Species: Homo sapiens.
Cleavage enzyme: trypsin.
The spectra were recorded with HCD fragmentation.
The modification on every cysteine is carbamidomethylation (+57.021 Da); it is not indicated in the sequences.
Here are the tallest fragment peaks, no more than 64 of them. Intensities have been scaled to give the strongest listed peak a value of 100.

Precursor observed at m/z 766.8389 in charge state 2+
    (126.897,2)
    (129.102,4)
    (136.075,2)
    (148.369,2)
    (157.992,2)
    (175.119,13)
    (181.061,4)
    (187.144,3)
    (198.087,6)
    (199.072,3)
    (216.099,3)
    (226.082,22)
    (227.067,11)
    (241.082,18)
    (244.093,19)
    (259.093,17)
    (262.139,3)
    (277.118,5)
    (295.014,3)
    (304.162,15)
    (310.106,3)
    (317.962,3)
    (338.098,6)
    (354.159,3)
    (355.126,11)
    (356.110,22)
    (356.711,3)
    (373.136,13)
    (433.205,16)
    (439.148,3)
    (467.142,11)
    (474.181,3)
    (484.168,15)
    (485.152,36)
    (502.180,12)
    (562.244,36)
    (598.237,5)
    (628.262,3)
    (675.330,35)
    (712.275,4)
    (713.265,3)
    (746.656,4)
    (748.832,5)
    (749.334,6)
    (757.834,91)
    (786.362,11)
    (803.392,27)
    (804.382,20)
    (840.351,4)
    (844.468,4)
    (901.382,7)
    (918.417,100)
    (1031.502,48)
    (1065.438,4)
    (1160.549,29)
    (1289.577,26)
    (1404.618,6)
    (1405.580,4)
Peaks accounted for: [(175.12, "y1 +R"), (304.16, "y2 +E"), (433.21, "y3 +E"), (562.24, "y4 +E"), (675.33, "y5 +I"), (803.39, "y6 +Q"), (918.42, "y7 +N[Deamidated]"), (1031.50, "y8 +I"), (1160.55, "y9 +E"), (1289.58, "y10 +E"), (1404.62, "y11 +D"), (244.09, "b2 +QD"), (373.14, "b3 +E"), (502.18, "b4 +E"), (786.36, "y6-NH3"), (226.08, "b2-H2O"), (227.07, "b2-NH3"), (355.13, "b3-H2O"), (356.11, "b3-NH3"), (484.17, "b4-H2O"), (485.15, "b4-NH3"), (598.24, "b5-NH3"), (712.28, "b6-H2O"), (713.27, "b6-NH3"), (216.10, "a2"), (474.18, "a4"), (757.83, "prec-H2O^2"), (241.08, "internal-EE-H2O"), (259.09, "internal-EE")]
Proposed sequence: QDEEIN[Deamidated]QIEEER - probable, 95%
Modifications: deamidation on N6
Formula: C61H97N17O29
Calculated mass: 1531.6638 Da
Matched intensity: 84%
Backbone bonds with an ion: 11 of 11
Observed mass: 1531.663 Da
Stretches of unproven order: none